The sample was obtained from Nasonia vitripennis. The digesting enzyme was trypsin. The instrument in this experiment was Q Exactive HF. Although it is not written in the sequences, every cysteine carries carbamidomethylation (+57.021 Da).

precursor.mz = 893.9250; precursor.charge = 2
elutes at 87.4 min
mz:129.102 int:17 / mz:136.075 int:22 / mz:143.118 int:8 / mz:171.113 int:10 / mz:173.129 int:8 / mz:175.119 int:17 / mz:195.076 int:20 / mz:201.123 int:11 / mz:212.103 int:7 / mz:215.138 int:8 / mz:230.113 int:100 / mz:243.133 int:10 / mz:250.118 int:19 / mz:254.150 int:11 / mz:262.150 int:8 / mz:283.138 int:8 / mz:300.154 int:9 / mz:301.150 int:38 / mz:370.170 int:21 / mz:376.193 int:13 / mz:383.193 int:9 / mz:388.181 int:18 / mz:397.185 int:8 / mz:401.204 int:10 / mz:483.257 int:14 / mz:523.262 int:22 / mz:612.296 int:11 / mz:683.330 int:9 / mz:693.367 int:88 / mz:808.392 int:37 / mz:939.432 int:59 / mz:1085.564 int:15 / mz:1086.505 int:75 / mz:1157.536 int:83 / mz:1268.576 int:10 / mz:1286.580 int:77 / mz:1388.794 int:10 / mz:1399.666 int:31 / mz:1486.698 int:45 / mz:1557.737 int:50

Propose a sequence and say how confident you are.
TQASLEAFMDGLFNSR (0.99)

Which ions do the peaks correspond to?
143.118 internal-GL-CO, 171.113 internal-GL, 173.129 internal-SL-CO, 175.119 y1, 201.123 internal-SL, 212.103 b2-H2O, 215.138 internal-LE-CO, 230.113 b2, 243.133 internal-LE, 262.150 y2, 283.138 b3-H2O, 301.150 b3, 370.170 b4-H2O, 376.193 y3, 388.181 b4, 401.204 internal-ASLE, 483.257 b5-H2O, 523.262 y4, 612.296 b6-H2O, 683.330 b7-H2O, 693.367 y6, 808.392 y7, 939.432 y8, 1086.505 y9, 1157.536 y10, 1268.576 y11-H2O, 1286.580 y11, 1399.666 y12, 1486.698 y13, 1557.737 y14

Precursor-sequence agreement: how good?
The calculated m/z is 893.9251, so the error is -0.1 ppm.

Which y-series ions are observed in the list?
y1, y2, y3, y4, y6, y7, y8, y9, y10, y11, y12, y13 and y14.

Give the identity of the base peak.
The peak at m/z 230.113 belongs to b2, i.e. the first 2 residues (TQ), charge 1+.